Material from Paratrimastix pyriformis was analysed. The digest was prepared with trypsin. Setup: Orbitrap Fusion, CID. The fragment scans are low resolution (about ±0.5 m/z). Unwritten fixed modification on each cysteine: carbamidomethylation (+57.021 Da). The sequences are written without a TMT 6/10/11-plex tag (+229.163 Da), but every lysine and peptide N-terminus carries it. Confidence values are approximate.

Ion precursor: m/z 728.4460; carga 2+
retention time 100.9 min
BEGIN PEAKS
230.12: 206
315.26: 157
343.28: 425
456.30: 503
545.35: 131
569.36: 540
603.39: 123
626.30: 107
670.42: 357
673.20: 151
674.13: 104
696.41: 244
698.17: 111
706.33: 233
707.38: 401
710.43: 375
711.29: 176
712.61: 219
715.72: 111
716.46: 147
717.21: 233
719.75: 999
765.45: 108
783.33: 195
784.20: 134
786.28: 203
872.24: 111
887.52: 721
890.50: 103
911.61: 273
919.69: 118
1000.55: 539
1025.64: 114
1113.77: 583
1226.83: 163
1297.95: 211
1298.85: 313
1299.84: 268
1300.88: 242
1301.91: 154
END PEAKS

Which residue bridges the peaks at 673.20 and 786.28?
Spacing 113.08 -> leucine or isoleucine (L/I), residue mass 113.08.

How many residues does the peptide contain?
A total of 10 residues.

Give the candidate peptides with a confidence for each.
LLITLQNQQR (99%)

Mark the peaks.
a(1): 315.26
b(1): 343.28
b(2): 456.30
y(4): 545.35
b(3): 569.36
b(4): 670.42
y(5): 673.20
precursor-H2O 2+: 719.75
b(5)-H2O: 765.45
y(6): 786.28
y(7): 887.52
b(6): 911.61
y(8): 1000.55
b(7): 1025.64
y(9): 1113.77

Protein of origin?
Uncharacterized protein (PAPYR_5843, A0ABQ8ULS7), residues 188 to 197.

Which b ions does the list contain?
b1, b2, b3, b4, b6 and b7.

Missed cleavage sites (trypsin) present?
Missed sites: 0.